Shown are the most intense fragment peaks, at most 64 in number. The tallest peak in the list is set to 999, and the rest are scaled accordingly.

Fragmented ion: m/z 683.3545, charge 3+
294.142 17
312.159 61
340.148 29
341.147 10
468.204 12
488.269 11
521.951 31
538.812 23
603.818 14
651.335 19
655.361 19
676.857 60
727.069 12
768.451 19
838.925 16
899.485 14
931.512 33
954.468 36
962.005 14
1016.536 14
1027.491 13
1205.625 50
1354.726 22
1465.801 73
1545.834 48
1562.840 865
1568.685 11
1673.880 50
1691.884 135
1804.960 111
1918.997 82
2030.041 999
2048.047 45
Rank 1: QN[Deamidated]LEPLFEQYINNLRR
Estimated probability: 0.75
Other contenders: Q[Deamidated]NLEPLFEQYINNLRR - 0.10
Positional isomers that this scan does not fully resolve.
Measured neutral mass: 2047.042 Da
Fragment assignments (first sequence):
340.148	b3-NH3
468.204	b4-H2O
538.812	y8²⁺
655.361	y5-NH3
676.857	y10²⁺
768.451	y6-NH3
931.512	y7-NH3
954.468	b8-H2O
1205.625	y9
1465.801	y11
1545.834	y12-NH3
1562.840	y12
1673.880	y13-H2O
1691.884	y13
1804.960	y14
2048.047	precursor

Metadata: The sample is from Homo sapiens. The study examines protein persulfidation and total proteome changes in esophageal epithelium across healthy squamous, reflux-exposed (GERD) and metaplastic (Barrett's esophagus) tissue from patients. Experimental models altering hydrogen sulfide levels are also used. Biopsies lysed in HEN buffer with NBF-Cl; persulfidated proteins enriched (dimedone-based switch) or total proteome after methanol/chloroform precipitation; trypsin digestion, HLB desalting; nanoLC C18 gradient, timsTOF Pro 2 PASEF DDA; PEAKS Online. Sample conditions: material: esophageal biopsy. Cleaved with trypsin. The instrument was timsTOF Pro 2.